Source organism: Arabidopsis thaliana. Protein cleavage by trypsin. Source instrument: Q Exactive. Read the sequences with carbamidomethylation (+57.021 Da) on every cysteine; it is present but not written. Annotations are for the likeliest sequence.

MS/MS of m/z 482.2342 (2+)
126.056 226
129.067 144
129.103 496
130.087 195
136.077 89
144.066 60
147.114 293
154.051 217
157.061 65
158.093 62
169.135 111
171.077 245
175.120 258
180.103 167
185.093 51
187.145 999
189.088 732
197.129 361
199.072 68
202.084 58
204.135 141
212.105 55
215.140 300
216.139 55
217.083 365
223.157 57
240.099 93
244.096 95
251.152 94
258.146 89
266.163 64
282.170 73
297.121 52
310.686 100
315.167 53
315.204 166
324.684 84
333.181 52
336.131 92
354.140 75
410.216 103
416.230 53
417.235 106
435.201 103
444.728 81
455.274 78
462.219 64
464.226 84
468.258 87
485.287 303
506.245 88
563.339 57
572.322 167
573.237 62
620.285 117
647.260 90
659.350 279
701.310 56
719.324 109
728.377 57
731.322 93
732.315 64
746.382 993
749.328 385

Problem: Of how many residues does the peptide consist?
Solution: Residue count: 8.

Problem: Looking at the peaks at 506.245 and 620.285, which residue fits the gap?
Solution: Spacing 114.040 -> asparagine (N), residue mass 114.043.

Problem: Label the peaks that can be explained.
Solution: {"129.103": "y1-H2O", "130.087": "y1-NH3", "147.114": "y1", "187.145": "a2", "197.129": "b2-H2O", "215.140": "b2", "258.146": "y2-NH3", "435.201": "y3", "506.245": "y4", "620.285": "y5", "731.322": "y6-H2O", "749.328": "y6"}

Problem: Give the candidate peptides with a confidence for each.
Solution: {"TIENACQK": 0.98}

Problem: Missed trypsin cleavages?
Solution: The peptide contains none.

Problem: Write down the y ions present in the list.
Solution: y1, y3, y4, y5 and y6.